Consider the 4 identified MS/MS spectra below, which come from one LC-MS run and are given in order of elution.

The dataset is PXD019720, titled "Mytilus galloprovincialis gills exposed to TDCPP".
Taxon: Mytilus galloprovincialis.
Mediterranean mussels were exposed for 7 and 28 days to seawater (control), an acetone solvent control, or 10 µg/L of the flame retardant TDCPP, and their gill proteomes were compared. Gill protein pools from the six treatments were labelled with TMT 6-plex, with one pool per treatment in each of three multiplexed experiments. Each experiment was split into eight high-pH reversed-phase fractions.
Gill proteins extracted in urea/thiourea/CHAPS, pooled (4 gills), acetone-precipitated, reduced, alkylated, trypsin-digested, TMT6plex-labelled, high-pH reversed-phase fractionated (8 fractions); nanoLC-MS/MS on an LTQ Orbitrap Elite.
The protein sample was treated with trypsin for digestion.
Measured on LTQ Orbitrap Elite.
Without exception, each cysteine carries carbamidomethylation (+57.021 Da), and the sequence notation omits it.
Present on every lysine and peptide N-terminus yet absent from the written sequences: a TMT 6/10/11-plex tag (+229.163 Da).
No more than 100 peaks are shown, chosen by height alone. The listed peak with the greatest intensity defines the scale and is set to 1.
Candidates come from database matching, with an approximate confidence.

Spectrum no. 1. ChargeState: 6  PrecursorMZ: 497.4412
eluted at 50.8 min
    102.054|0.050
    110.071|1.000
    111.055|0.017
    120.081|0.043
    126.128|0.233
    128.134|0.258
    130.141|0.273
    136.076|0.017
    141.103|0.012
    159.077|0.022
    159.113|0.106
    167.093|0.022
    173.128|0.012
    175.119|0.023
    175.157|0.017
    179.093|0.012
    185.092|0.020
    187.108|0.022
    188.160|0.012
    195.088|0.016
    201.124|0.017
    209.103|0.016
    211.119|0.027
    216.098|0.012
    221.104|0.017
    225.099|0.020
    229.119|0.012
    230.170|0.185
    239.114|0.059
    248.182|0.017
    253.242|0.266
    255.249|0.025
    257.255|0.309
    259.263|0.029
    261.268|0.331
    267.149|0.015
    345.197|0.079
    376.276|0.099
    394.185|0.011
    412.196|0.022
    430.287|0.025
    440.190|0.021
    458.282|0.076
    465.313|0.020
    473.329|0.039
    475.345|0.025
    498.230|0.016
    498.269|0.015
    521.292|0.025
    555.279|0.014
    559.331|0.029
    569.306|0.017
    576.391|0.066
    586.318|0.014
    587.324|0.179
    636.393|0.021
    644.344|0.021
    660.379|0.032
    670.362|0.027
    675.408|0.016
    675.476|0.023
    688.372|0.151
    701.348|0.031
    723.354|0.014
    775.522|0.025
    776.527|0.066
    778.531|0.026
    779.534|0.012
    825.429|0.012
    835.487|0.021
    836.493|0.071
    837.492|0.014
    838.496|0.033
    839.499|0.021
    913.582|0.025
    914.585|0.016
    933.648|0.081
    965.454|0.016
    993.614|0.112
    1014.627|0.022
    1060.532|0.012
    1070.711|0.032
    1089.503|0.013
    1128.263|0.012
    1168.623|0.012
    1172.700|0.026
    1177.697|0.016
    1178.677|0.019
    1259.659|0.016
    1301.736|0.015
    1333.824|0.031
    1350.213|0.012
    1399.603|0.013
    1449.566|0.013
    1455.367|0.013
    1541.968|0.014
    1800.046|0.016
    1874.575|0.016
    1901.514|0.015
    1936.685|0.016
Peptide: DIETHGGTSHASVEGTTHTVKK
Confidence: fairly high, 90%
Could also be: none close
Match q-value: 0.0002
Peak assignments:
m/z 102.054: E immonium
m/z 110.071: H immonium
m/z 126.128: tag reporter
m/z 128.134: tag reporter
m/z 130.141: tag reporter
m/z 216.098: internal GGT
m/z 230.170: tag ion
m/z 345.197: b1
m/z 376.276: y1
m/z 430.287: a2
m/z 458.282: b2
m/z 555.279: b9-H2O++
m/z 559.331: a3
m/z 587.324: b3
m/z 660.379: a4
m/z 670.362: b4-H2O
m/z 688.372: b4
m/z 825.429: b5
m/z 933.648: y4
m/z 1070.711: y5

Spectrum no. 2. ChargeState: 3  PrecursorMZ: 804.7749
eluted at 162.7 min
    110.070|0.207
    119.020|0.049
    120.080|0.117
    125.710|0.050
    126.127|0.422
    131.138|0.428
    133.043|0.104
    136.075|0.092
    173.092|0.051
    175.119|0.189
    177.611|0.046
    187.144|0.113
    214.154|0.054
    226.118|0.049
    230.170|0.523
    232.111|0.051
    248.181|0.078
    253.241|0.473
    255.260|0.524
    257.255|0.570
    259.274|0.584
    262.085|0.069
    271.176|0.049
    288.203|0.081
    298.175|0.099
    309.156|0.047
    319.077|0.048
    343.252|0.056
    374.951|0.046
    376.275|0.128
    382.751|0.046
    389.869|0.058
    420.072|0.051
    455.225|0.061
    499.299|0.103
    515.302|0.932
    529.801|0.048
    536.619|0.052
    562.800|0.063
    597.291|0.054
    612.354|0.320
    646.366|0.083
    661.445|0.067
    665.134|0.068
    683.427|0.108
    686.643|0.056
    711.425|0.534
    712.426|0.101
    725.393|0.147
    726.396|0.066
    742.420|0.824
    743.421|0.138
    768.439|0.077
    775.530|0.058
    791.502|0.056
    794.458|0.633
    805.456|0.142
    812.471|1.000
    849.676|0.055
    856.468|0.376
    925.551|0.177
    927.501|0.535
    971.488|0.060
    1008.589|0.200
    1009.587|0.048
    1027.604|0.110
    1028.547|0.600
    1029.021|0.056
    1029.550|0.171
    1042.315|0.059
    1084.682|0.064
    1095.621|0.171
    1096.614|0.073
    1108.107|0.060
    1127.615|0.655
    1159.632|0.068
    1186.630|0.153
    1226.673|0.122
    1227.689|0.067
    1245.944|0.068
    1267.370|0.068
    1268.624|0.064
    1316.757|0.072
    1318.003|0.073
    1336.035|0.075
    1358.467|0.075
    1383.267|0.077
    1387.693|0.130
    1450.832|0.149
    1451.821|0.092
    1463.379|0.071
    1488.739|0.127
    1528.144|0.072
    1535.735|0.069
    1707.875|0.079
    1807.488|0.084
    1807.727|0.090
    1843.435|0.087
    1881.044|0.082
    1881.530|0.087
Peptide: LGDPVTITCVVTANPGATQIR
Confidence: high, 99%
Could also be: none close
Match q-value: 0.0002
Peak assignments:
m/z 126.127: tag reporter
m/z 131.138: tag reporter
m/z 133.043: C(cam) immonium
m/z 173.092: internal TA
m/z 175.119: y1
m/z 226.118: internal PGA
m/z 230.170: tag ion
m/z 262.085: internal TC
m/z 271.176: y2-NH3
m/z 288.203: y2
m/z 298.175: internal PVT
m/z 343.252: b1
m/z 455.225: internal PGATQ
m/z 499.299: y4-H2O
m/z 515.302: b3
m/z 612.354: b4
m/z 683.427: a5
m/z 711.425: b5
m/z 712.426: b5 isotope
m/z 725.393: y7-NH3
m/z 726.396: y7-NH3 isotope
m/z 742.420: y7
m/z 743.421: y7 isotope
m/z 794.458: b6-H2O
m/z 812.471: b6
m/z 856.468: y8
m/z 925.551: b7
m/z 927.501: y9
m/z 1008.589: b8-H2O
m/z 1009.587: b8-H2O isotope
m/z 1028.547: y10
m/z 1029.550: y10 isotope
m/z 1127.615: y11
m/z 1186.630: b9
m/z 1226.673: y12

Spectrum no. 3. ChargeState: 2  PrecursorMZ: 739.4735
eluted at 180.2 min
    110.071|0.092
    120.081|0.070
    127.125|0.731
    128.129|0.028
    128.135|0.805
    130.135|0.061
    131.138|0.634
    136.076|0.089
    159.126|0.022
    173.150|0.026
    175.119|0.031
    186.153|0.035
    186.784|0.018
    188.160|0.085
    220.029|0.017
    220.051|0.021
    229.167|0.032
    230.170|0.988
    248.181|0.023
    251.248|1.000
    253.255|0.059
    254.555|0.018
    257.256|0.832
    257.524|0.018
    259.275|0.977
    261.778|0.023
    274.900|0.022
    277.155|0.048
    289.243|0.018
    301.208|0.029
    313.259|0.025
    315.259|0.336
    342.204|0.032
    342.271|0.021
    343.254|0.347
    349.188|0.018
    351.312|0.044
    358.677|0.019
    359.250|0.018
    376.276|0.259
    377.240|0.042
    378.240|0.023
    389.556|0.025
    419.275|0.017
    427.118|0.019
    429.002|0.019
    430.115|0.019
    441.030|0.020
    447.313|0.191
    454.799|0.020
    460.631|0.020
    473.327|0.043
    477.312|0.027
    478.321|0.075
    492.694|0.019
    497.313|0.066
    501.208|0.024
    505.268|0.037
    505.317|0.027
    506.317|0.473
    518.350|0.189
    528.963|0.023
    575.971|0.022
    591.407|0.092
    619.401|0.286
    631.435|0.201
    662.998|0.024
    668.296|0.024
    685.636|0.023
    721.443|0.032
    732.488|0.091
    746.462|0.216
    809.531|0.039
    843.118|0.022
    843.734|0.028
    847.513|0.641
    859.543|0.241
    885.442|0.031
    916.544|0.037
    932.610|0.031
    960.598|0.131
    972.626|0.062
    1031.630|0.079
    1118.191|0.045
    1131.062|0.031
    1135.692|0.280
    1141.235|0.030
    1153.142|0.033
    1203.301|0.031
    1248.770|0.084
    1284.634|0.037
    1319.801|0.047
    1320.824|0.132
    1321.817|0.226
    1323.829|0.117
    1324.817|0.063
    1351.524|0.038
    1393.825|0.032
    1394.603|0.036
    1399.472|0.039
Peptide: IYILDLAAK
Confidence: high, 99%
Could also be: none close
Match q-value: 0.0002
Peak assignments:
m/z 127.125: tag reporter
m/z 128.129: tag reporter
m/z 128.135: tag reporter
m/z 130.135: tag reporter
m/z 131.138: tag reporter
m/z 136.076: Y immonium
m/z 230.170: tag ion
m/z 315.259: a1
m/z 342.204: internal ILD
m/z 343.254: b1
m/z 359.250: y1-NH3
m/z 376.276: y1
m/z 447.313: y2
m/z 478.321: a2
m/z 505.268: internal YILD
m/z 506.317: b2
m/z 518.350: y3
m/z 591.407: a3
m/z 619.401: b3
m/z 631.435: y4
m/z 732.488: b4
m/z 746.462: y5
m/z 847.513: b5
m/z 859.543: y6
m/z 960.598: b6
m/z 972.626: y7
m/z 1031.630: b7
m/z 1135.692: y8

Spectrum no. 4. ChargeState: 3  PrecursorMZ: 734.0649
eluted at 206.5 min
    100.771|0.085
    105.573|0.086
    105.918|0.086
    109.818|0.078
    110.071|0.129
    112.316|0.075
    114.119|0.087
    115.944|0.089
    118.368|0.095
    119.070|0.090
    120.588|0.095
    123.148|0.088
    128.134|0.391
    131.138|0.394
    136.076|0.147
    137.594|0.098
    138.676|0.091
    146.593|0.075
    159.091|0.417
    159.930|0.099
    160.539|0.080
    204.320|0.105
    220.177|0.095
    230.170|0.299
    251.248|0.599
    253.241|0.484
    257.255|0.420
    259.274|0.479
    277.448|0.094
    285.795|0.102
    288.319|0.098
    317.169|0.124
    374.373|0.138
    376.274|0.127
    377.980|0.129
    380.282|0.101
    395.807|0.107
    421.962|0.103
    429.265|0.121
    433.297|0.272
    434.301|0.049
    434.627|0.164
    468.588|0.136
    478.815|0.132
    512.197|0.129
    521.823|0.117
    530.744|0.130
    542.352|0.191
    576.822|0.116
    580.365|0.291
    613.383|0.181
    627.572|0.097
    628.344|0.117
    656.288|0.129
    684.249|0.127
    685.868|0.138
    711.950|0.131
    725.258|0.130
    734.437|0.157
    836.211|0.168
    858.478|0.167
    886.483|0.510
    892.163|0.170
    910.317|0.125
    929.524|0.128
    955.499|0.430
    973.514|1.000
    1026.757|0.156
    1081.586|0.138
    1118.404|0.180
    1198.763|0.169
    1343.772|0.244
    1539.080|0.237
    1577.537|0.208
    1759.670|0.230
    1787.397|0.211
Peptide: QALASDASWIANYFGK
Confidence: high, 99%
Could also be: none close
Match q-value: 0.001
Peak assignments:
m/z 128.134: tag reporter
m/z 131.138: tag reporter
m/z 136.076: Y immonium
m/z 159.091: W immonium
m/z 230.170: tag ion
m/z 376.274: y1
m/z 429.265: b2
m/z 433.297: y2
m/z 434.301: y2 isotope
m/z 542.352: b3
m/z 580.365: y3
m/z 613.383: b4
m/z 886.483: b7
m/z 955.499: b8-H2O
m/z 973.514: b8